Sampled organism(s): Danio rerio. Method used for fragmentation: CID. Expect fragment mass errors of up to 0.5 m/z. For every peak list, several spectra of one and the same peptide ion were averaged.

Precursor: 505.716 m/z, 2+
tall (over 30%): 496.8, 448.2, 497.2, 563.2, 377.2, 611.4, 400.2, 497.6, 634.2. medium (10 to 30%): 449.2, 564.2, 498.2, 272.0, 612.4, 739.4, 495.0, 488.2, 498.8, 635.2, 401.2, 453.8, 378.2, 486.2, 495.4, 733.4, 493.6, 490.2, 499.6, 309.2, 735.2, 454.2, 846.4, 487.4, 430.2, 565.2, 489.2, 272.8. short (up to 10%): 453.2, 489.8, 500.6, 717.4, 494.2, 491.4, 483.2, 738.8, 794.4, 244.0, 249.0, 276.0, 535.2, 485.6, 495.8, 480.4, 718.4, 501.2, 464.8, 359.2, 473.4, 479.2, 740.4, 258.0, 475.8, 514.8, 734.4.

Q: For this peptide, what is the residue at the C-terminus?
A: That is lysine (K).

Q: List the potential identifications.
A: Q(-17.03)C(+57.02)QYATEK, 0.99

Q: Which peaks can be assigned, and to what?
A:
496.8,parent-H2O++
448.2,y4
563.2,b4
377.2,y3
611.4,y5
400.2,b3
634.2,b5
449.2,y4 M+1
564.2,b4 M+1
272.0,b2
612.4,y5 M+1
739.4,y6
635.2,b5 M+1
401.2,b3 M+1
378.2,y3 M+1
735.2,b6
846.4,b7-H2O
430.2,y4-H2O
244.0,a2
359.2,y3-H2O
740.4,y6 M+1

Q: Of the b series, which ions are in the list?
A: b2, b3, b4, b5 and b6.

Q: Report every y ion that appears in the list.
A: y3, y4, y5 and y6.

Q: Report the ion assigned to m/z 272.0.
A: At m/z 272.0: b2, corresponding to the first 2 residues (QC), charge 1+.

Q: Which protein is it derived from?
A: Fructose-bisphosphate aldolase B (aldob, Q8JH71), residues 201 to 208.